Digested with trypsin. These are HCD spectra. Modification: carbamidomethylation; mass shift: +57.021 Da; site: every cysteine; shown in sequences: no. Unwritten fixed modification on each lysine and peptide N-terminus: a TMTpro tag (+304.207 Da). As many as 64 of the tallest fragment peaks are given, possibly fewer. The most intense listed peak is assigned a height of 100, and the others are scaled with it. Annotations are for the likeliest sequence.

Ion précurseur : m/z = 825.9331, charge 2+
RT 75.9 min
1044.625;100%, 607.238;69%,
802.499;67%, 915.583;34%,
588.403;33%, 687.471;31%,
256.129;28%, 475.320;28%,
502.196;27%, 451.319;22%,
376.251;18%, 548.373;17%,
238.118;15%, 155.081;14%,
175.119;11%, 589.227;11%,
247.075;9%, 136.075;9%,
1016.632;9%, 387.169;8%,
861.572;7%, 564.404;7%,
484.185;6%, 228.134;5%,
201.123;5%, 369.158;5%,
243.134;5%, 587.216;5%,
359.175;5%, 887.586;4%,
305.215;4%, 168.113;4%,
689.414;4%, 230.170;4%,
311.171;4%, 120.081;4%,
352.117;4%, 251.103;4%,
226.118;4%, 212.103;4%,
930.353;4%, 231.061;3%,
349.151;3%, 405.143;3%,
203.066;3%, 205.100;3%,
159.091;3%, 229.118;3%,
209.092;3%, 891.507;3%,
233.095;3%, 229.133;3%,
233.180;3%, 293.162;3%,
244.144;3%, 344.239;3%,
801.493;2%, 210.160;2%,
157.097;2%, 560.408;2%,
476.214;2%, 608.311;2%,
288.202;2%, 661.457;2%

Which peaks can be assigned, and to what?
y3 352.117 | y6 607.238 | b1 376.251 | b2 475.320 | b3 588.403 | b4 687.471 | b5 802.499 | b6 915.583 | b7 1044.625 | y2-H2O 203.066 | y6-H2O 589.227 | a3 560.408 | a6 887.586 | a7 1016.632 | internal-PG 155.081 | internal-DL-CO 201.123 | internal-TM-CO 205.100 | internal-DL 229.118 | internal-TM 233.095 | internal-PGT-H2O 238.118 | internal-LE 243.134 | internal-MD 247.075 | internal-PGT 256.129 | internal-PGTM 387.169 | internal-GTMD 405.143 | internal-PGTMD 502.196 | whole tag 305.215

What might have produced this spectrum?
AVLVDLEPGTMDS (prob. 0.99)

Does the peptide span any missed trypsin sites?
The peptide contains none.

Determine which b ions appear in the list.
b1, b2, b3, b4, b5, b6 and b7.

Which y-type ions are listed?
y3 and y6.